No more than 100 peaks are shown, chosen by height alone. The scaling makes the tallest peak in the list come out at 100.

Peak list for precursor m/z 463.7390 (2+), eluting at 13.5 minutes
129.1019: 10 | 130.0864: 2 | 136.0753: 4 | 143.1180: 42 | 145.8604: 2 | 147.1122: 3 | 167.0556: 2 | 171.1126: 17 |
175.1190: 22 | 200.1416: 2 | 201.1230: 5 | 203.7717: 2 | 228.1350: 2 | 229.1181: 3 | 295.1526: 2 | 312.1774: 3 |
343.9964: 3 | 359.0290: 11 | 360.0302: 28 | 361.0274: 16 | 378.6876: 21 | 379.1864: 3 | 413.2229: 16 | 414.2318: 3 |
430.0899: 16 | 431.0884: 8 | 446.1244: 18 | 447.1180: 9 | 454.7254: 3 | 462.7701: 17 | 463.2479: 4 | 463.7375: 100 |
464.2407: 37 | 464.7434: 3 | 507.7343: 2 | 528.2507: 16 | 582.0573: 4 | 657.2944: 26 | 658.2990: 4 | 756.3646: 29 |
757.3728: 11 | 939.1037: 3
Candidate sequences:
1. GIVEDTHR	0.99
PTMs: none
Chemical formula: C38H63N13O14
Matched intensity: 67%
Bonds covered: 6 of 7
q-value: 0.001
Observed mass: 925.463 Da
Interpreted peaks:
* 143.1180 = a2
* 171.1126 = b2
* 175.1190 = y1
* 201.1230 = internal-VE-CO
* 229.1181 = internal-VE
* 295.1526 = y2-NH3
* 312.1774 = y2
* 378.6876 = y6^2
* 379.1864 = y6^2 M+1
* 413.2229 = y3
* 463.7375 = parent^2
* 464.2407 = parent^2 M+1
* 464.7434 = parent^2 M+2
* 528.2507 = y4
* 657.2944 = y5
* 658.2990 = y5 M+1
* 756.3646 = y6
* 757.3728 = y6 M+1

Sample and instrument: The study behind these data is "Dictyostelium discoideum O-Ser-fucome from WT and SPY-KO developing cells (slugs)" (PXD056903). Species: Dictyostelium discoideum. The sample: strain: AX3; genotype: wild type; treatment: immunoprecipitation with anti-O-Ser-fucose antibody; extract: anti-FOS immunoprecipitate. Proteins were digested with trypsin. The fragmentation method was HCD, and the measurements were made on Q Exactive Plus.